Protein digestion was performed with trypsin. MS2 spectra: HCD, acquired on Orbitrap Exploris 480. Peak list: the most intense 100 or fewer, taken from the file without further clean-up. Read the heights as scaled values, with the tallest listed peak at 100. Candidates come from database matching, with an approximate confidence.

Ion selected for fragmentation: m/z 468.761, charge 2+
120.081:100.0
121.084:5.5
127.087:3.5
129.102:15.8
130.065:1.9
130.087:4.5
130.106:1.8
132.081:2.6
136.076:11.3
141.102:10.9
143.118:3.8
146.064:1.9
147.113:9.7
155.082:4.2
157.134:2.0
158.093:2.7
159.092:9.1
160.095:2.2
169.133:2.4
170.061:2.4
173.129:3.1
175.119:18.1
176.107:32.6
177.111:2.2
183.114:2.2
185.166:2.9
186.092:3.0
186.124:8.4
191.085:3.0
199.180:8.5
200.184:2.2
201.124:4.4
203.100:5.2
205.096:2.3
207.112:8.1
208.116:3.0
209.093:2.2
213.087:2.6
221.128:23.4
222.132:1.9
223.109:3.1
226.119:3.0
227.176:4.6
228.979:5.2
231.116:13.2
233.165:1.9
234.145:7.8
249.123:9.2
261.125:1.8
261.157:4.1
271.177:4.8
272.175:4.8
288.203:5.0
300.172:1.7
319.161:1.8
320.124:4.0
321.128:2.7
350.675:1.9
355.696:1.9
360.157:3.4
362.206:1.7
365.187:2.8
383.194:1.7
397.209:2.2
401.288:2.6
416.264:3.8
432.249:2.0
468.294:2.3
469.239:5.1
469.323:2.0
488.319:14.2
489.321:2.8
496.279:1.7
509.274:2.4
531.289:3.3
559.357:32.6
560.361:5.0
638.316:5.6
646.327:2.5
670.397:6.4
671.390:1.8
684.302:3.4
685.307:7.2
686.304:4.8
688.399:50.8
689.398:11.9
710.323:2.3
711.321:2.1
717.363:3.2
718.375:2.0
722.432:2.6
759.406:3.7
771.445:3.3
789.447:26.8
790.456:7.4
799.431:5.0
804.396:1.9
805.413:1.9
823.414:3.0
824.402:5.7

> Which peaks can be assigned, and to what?
y1 +R	175.119
y2 +L	288.203
y3 +L	401.288
y4 +S	488.319
y5 +A	559.357
y6 +E	688.399
y7 +T	789.447
b2 +FT	249.123
y1-NH3	158.093
y2-NH3	271.177
b2-H2O	231.116
b3-H2O	360.157
a2	221.128
int. SL-CO	173.129
int. SL-H2O	183.114
int. LL-CO	199.180
int. SL	201.124
int. LL	227.176
imm F	120.081
imm F isotope	121.084
int. LL-CO isotope	200.184
a2 isotope	222.132
y4 isotope	489.321
y5 isotope	560.361
y6 isotope	689.398
y7 isotope	790.456

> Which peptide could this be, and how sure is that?
* FTEASLLR (confidence 99%)

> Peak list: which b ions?
b2.

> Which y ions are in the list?
y1, y2, y3, y4, y5, y6 and y7.